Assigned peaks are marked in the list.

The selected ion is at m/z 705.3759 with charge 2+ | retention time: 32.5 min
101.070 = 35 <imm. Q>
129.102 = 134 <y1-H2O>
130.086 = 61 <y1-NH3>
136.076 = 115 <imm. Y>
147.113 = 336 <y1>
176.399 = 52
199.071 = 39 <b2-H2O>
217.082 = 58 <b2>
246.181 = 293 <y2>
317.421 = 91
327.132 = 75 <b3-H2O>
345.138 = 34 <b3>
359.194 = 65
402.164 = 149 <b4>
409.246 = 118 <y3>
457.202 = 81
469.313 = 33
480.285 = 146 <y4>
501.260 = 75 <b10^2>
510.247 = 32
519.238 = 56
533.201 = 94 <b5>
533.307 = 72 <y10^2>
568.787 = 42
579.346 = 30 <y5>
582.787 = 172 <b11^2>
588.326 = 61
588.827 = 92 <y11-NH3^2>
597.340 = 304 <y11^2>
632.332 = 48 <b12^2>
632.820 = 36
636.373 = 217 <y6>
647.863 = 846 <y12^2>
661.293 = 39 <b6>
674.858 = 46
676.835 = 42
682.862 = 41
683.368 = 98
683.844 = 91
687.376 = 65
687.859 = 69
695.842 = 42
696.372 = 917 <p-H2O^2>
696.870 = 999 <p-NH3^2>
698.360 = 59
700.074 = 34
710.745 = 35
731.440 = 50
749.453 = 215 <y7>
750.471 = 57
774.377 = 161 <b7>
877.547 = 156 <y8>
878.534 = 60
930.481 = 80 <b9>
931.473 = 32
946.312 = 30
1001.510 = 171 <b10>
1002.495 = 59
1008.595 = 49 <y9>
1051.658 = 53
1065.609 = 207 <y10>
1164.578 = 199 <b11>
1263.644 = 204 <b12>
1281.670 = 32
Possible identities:
  DTQGMKLGVAYVK (confidence 99%)
PTMs: none
Theoretical neutral mass: 1408.7384 Da
Mass error: -0.8 ppm
Share of listed intensity explained: 82%
Neutral mass: 1408.737 Da
Residues whose order the peaks leave open: none

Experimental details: The sample: run type: standard. The experiment used HCD for fragmentation. These are synthetic peptides, not a digest.